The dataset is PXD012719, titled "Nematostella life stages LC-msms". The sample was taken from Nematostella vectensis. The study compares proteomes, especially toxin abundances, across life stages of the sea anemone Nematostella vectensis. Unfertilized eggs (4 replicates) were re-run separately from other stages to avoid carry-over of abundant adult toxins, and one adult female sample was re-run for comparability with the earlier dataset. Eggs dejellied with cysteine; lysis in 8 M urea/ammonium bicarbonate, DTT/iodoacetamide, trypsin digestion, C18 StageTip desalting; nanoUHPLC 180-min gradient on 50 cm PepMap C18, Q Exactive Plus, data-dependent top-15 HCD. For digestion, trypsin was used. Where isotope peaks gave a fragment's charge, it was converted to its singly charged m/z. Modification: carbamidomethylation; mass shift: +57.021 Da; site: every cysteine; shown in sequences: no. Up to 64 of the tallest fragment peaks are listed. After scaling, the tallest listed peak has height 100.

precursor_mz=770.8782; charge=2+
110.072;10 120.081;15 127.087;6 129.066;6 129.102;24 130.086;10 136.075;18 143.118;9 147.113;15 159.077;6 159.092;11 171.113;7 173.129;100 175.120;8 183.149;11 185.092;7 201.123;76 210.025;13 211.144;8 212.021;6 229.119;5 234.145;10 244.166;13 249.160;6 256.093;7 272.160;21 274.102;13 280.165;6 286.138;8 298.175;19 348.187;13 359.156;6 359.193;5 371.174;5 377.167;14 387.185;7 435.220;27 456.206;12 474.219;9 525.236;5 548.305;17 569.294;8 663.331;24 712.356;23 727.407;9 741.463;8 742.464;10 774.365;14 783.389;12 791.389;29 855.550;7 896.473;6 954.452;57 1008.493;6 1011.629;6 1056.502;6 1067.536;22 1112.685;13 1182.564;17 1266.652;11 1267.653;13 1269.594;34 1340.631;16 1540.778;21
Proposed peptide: SLASDLYQDLSNSK
Confidence: 99%
Next best: none close
Calculated mass: 1539.7417 Da
Protein match: Sugar phosphate phosphatase (NEMVEDRAFT_v1g163606, A7RWT7)
Location: 340-353
Organism: Nematostella vectensis
Neutral mass: 1539.742 Da
What each peak is: 129.10 y1-18, 130.09 y1-17, 136.08 imm Y, 147.11 y1, 159.08 internal-AS, 173.13 a2, 201.12 b2, 229.12 internal-DL, 234.15 y2, 244.17 a3, 256.09 internal-ASD-18, 272.16 b3, 274.10 internal-ASD, 348.19 y3, 359.19 b4, 387.19 internal-LASD, 435.22 y4, 456.21 b5-18, 474.22 b5, 548.31 y5, 569.29 b6-18, 663.33 y6, 774.37 y7-17, 791.39 y7, 954.45 y8, 1067.54 y9, 1182.56 y10, 1269.59 y11, 1340.63 y12